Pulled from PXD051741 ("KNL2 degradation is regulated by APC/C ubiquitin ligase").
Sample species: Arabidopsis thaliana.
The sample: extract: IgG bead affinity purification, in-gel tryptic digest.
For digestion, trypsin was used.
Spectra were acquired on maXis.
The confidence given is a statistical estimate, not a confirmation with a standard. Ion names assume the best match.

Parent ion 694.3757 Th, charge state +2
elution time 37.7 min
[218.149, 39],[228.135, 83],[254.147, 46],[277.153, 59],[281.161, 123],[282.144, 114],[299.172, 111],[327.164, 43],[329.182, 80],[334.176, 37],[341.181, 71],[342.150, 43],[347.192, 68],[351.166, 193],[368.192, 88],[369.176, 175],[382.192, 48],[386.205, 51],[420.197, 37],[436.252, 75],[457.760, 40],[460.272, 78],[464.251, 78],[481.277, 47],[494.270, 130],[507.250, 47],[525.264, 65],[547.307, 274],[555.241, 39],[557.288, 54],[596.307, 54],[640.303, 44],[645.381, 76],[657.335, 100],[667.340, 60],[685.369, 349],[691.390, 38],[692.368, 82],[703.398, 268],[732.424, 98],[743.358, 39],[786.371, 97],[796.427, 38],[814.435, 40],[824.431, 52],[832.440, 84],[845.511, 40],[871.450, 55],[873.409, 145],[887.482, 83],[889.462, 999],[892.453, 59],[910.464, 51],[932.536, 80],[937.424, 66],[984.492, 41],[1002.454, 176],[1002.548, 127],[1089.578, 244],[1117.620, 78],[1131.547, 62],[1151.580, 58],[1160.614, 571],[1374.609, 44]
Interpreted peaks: 218.149 -> y2 +AK, 347.192 -> y3 +E, 460.272 -> y4 +L, 547.307 -> y5 +S, 703.398 -> y7 +GV, 832.440 -> y8 +E, 889.462 -> y9 +G, 1002.548 -> y10 +L, 1089.578 -> y11 +S, 1160.614 -> y12 +A, 228.135 -> b2 +QV, 299.172 -> b3 +A, 386.205 -> b4 +S, 329.182 -> y3-H2O, 814.435 -> y8-H2O, 871.450 -> y9-H2O, 281.161 -> b3-H2O, 282.144 -> b3-NH3, 368.192 -> b4-H2O, 369.176 -> b4-NH3, 481.277 -> b5-H2O, 667.340 -> b7-H2O, 910.464 -> b10-H2O, 685.369 -> prec-H2O 2+
Peptide call: QVASLGEGVSLEAK, probability 99%
Elemental formula: C59H102N16O22
Calculated monoisotopic mass: 1386.7355 Da
Explained intensity: 60%
Bond coverage: 10 of 13
Neutral mass: 1386.737 Da
Stretches of unproven order: Q1-V2, G8-V9, A13-K14
Probable second peptide in the scan: LTTFEDDEKESEYGYVR (3+), giving 494.270 -> y4, 657.335 -> y5, 873.409 -> y7, 1002.454 -> y8, 1374.609 -> y11